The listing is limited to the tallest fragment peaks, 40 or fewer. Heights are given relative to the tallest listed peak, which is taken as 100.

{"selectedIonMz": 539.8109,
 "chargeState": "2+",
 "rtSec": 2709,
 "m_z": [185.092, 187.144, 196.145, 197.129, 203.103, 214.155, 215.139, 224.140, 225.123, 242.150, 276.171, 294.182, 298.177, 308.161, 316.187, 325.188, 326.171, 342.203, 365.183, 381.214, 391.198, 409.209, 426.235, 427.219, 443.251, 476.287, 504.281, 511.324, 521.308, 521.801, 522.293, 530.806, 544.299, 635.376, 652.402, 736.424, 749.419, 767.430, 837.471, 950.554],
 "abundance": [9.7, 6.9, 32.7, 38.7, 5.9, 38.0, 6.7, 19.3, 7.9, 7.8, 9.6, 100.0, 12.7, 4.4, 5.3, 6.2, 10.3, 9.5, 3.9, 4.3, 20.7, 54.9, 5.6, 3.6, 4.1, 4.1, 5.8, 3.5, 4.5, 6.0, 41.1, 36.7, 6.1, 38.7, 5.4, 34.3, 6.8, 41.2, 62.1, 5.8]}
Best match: QLTTLLDFK, almost certain, 99%
Chemical formula: C50H83N11O15 | Theoretical neutral mass: 1077.6070 Da | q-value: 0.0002 | Protein's organism: Chlorobaculum tepidum | Neutral mass: 1077.607 Da
Interpreted peaks: 185.092 -> internal TT-H2O; 187.144 -> internal LT-CO; 197.129 -> internal LT-H2O; 203.103 -> internal TT; 214.155 -> a2; 215.139 -> internal LT; 224.140 -> b2-H2O; 225.123 -> b2-NH3; 242.150 -> b2; 276.171 -> y2-H2O; 294.182 -> y2; 298.177 -> internal LTT-H2O; 316.187 -> internal LTT; 325.188 -> b3-H2O; 326.171 -> b3-NH3; 342.203 -> internal LLD; 391.198 -> y3-H2O; 409.209 -> y3; 426.235 -> b4-H2O; 427.219 -> b4-NH3; 443.251 -> internal TLLD; 504.281 -> y4-H2O; 522.293 -> y4; 530.806 -> p-H2O^2; 635.376 -> y5; 652.402 -> b6-H2O; 736.424 -> y6; 767.430 -> b7-H2O; 837.471 -> y7; 950.554 -> y8

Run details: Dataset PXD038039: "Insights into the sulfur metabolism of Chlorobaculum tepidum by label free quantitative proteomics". The sample material stems from Chlorobaculum tepidum TLS. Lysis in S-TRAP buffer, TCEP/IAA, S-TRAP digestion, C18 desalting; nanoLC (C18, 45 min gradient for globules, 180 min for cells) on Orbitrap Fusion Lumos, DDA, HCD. Sample details: material: extracellular sulfur globules; time: 40 hours post incubation. Proteins were cut into peptides with trypsin. How were the ions fragmented? By HCD.